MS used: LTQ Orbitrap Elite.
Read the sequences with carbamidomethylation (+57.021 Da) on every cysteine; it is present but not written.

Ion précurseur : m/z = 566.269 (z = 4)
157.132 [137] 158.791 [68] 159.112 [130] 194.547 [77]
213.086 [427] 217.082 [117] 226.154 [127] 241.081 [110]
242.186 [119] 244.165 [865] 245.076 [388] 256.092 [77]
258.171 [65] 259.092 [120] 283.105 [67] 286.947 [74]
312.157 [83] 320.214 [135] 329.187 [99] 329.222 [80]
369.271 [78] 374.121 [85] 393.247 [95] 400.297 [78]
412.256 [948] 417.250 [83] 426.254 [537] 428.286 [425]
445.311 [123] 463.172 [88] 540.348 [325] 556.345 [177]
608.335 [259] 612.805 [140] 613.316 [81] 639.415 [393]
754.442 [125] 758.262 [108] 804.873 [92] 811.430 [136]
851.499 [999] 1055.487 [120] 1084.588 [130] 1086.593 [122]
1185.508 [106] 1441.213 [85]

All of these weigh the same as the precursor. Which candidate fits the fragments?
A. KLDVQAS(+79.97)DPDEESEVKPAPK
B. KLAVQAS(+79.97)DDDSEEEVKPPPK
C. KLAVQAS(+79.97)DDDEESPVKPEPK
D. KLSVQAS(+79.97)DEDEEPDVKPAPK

The answer is D.

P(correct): 0.99
Explained peaks: 244.165 (y2); 412.256 (y4); 540.348 (y5); 639.415 (y6); 320.214 (y6^2); 754.442 (y7); 851.499 (y8); 426.254 (y8^2); 612.805 (y11^2); 242.186 (b2); 329.222 (b3); 428.286 (b4); 556.345 (b5); 226.154 (y2-H2O); 417.250 (y8-H2O^2); 804.873 (y15-H3PO4^2); 811.430 (b8-H3PO4); 1055.487 (b10-H3PO4); 400.297 (a4); 213.086 (internal PD); 217.082 (internal DE-CO); 241.081 (internal EE-H2O); 245.076 (internal DE); 259.092 (internal EE); 312.157 (internal PDV); 374.121 (internal EDE); 608.335 (internal PDVKPA); 613.316 (y11^2 13C)